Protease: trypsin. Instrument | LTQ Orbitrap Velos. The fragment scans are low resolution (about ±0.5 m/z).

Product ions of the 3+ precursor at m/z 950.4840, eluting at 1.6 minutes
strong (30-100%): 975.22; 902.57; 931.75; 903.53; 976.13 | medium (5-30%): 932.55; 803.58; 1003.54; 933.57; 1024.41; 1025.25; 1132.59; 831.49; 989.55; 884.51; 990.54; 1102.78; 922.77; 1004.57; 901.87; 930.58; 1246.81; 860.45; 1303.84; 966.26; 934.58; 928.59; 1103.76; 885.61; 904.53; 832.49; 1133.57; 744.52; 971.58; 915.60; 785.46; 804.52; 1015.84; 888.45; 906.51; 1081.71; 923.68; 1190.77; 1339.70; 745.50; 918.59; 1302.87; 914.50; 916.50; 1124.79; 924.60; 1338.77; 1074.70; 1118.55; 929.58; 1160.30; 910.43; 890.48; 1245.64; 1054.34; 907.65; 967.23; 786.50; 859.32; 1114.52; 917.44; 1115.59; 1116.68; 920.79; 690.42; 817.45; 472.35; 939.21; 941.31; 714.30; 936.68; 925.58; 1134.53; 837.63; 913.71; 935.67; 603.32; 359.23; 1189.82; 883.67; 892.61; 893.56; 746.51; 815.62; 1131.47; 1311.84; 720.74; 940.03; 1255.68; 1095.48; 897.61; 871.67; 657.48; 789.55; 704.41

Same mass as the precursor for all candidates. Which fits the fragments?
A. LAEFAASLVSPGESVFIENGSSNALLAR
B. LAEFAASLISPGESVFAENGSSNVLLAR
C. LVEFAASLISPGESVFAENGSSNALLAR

Option A, LAEFAASLVSPGESVFIENGSSNALLAR. b and y ions that find a matching peak: 16 for A, 11 for B and 9 for C.

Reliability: high, 99%
Marked peaks: 359.23: y3+, 472.35: y4+, 657.48: y6+, 744.52: y7+, 831.49: y8+, 888.45: y9+, 1131.47: y11+, 789.55: y15++, 1024.41: y20++, 603.32: b6+, 690.42: b7+, 902.57: b9+, 989.55: b10+, 860.45: b17++, 1302.87: b26++, 785.46: b8-H2O+, 884.51: b9-H2O+, 971.58: b10-H2O+, 915.60: b18-H2O++, 803.58: b16++ or b8+, 786.50: b8-H2O+ isotope, 832.49: y8+ isotope, 903.53: b9+ isotope